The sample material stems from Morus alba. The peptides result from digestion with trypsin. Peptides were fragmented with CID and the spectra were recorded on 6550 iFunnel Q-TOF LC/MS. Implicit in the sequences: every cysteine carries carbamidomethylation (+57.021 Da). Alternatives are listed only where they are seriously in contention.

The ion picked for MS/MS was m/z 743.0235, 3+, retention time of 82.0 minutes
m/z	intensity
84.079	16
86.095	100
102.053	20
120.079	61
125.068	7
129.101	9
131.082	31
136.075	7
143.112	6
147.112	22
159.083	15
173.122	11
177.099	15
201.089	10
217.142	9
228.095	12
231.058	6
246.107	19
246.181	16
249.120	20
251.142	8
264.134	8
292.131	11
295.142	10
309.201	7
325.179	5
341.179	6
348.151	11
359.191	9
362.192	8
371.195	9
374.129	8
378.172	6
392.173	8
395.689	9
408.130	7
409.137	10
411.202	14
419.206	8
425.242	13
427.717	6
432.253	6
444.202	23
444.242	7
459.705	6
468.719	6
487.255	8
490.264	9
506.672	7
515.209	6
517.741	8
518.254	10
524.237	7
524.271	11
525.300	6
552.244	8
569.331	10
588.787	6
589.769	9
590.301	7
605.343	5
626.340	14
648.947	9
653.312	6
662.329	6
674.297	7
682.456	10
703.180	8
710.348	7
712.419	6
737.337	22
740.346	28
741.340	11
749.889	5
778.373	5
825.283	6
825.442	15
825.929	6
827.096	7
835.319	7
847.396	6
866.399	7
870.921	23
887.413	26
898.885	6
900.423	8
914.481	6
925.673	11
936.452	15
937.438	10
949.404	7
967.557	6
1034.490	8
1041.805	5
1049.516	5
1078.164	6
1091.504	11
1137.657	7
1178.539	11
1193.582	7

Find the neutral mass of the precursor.
In daltons, 2226.049, from (m/z − 1.00728) × 3.

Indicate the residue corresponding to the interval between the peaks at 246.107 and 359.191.
The residue mass of leucine or isoleucine (L/I) is 113.084, which matches the gap of 113.084.

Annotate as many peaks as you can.
y1 147.112
y2 246.181
y4 524.271
y5 653.312
y6 740.346
y7 887.413
y7^2 444.202
y8 1034.490
y8^2 517.741
y9 1091.504
y10 1178.539
y10^2 589.769
y13^2 710.348
y16^2 870.921
b3 246.107
b4 359.191
b5 487.255
b10 936.452
b11 1049.516
b13 1193.582
y1-H2O 129.101
b3-H2O 228.095
b4-H2O 341.179
b9-H2O 847.396
a2 131.082
p-NH3^3 737.337
internal QY-CO 264.134
internal QY 292.131
internal FF 295.142
imm L/I 86.095
imm F 120.079
imm Y 136.075

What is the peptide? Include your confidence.
1. SASIQYGTGAISGFFSEDYVK 99%